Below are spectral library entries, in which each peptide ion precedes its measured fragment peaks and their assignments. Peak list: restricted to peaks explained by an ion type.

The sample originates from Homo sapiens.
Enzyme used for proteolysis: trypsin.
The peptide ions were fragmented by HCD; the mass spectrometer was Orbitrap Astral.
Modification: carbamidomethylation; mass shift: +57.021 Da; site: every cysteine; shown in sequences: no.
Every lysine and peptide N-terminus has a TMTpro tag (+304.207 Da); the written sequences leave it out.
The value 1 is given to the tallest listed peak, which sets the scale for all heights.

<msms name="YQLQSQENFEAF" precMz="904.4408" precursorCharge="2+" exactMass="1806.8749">
<mzs>120.080 136.076 166.086 198.086 216.098 234.123 237.122 244.094 249.125 258.108 262.117 277.117 305.214 354.139 372.148 391.161 440.282 468.278 596.335 681.424 709.422 809.478 837.476 906.508 924.507 1052.567 1442.718</mzs>
<intensities>0.40 0.17 0.20 0.04 0.19 0.10 0.19 0.08 0.05 0.04 0.13 0.17 0.06 0.10 0.11 0.17 0.12 0.40 1.00 0.18 0.46 0.22 0.57 0.06 0.30 0.05 0.04</intensities>
<assignment>"Imm-F" "Imm-Y" "y1" "internal QS-H2O" "internal QS" "internal NF-CO" "y2" "internal EN" "internal FE-CO" "internal QE" "internal NF" "internal FE" "whole tag" "internal QEN-H2O" "internal QEN" "internal ENF" "a1" "b1" "b2" "a3" "b3" "a4" "b4" "b5-H2O" "b5" "b6" "b9"</assignment>
</msms>
How sure: almost certain

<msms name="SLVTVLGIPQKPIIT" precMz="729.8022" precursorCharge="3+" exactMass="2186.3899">
<mzs>233.150 305.213 392.247 505.332 576.399 604.400 683.442 687.436 705.447 786.507 804.516 917.608 974.617</mzs>
<intensities>0.17 0.69 0.12 0.28 0.12 0.95 0.14 0.59 0.88 0.16 1.00 0.60 0.45</intensities>
<assignment>"y2" "whole tag" "b1" "b2" "a3" "b3" "y10-H2O(2+)" "b4-H2O" "b4" "b5-H2O" "b5" "b6" "b7"</assignment>
</msms>
How sure: almost certain

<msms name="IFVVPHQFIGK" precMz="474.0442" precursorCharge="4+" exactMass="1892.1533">
<mzs>110.070 120.080 305.214 363.178 413.191 418.299 451.325 508.341 510.242 517.305 537.373 563.338 565.367 565.838 621.423 631.723 636.445 636.871 664.436 693.415 763.510 768.490</mzs>
<intensities>0.17 0.54 0.34 0.31 0.10 0.87 0.39 0.69 0.27 0.24 0.21 0.13 0.99 0.71 0.31 0.06 0.07 0.42 1.00 0.07 0.41 0.25</intensities>
<assignment>"Imm-H" "Imm-F" "whole tag" "internal PHQ" "internal HQF" "b1" "y1" "y2" "internal PHQF" "y6(2+)" "a2" "b7(2+)" "b2" "y7(2+)" "y3" "precursor(3+)" "a3" "b8(2+)" "b3" "b9(2+)" "b4" "y4"</assignment>
</msms>
How sure: almost certain

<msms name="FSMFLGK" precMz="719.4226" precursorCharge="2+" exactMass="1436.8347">
<mzs>120.080 305.215 366.147 424.286 451.323 452.281 508.341 511.319 539.314 621.423 642.366 652.341 670.356 768.490 789.427 817.425 902.512 930.514 986.568 987.530</mzs>
<intensities>0.08 0.49 0.14 0.30 0.43 0.79 1.00 0.05 0.51 0.48 0.17 0.18 0.48 0.34 0.53 0.93 0.08 0.53 0.27 0.12</intensities>
<assignment>"Imm-F" "whole tag" "internal SMF" "a1" "y1" "b1" "y2" "a2" "b2" "y3" "a3" "b3-H2O" "b3" "y4" "a4" "b4" "a5" "b5" "y6" "b6"</assignment>
</msms>
How sure: almost certain